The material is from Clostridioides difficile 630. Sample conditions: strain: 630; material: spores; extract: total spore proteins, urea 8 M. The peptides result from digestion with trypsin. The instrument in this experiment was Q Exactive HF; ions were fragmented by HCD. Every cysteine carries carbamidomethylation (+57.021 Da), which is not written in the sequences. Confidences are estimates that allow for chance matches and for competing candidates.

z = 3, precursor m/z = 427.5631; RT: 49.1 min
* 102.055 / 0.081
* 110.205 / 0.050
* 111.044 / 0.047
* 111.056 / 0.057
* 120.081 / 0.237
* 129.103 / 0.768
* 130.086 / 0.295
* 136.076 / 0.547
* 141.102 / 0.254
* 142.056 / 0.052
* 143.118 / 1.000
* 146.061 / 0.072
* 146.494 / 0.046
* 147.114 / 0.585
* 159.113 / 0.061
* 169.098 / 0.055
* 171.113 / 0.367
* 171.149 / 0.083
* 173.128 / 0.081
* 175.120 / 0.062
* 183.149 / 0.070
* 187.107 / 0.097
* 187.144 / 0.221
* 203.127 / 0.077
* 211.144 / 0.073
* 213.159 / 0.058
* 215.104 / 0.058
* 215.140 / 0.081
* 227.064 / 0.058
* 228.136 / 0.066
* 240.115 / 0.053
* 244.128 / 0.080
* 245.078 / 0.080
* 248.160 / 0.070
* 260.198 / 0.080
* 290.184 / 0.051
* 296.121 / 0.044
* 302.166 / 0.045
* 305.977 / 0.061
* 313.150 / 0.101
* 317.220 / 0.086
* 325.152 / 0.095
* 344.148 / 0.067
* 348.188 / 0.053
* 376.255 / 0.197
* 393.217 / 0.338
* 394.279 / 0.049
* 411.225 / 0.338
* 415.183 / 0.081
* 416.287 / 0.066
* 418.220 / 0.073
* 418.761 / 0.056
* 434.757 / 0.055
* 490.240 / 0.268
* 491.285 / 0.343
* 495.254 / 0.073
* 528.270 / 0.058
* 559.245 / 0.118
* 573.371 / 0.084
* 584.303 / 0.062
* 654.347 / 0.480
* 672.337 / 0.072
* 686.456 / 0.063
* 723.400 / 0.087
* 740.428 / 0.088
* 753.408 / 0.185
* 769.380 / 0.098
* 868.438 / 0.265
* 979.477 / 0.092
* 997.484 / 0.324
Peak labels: 102.055 (E immonium); 129.103 (y1-18); 130.086 (y1-17); 136.076 (Y immonium); 143.118 (a2); 147.114 (y1); 171.113 (b2); 187.107 (internal-DV-28); 215.104 (internal-DV); 227.064 (internal-ED-18); 244.128 (internal-DK); 245.078 (internal-ED); 248.160 (y2); 344.148 (internal-EDV); 376.255 (y3); 415.183 (internal-GIED); 490.240 (y8-18^2+); 491.285 (y4); 528.270 (b5); 584.303 (y10^2+); 654.347 (y5); 753.408 (y6); 868.438 (y7); 979.477 (y8-18); 997.484 (y8)
First choice: LGIEDVYDKTK
Confidence: almost certain, 99%
Calculated mass: 1279.6660 Da
Precursor mass error: +1.2 ppm
Explained intensity: 61%
Backbone bonds with an ion: 10 of 10
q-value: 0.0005
Source protein: 3-isopropylmalate dehydratase large subunit (leuC, Q18AJ2)
Residues: 49-59
Organism: Clostridioides difficile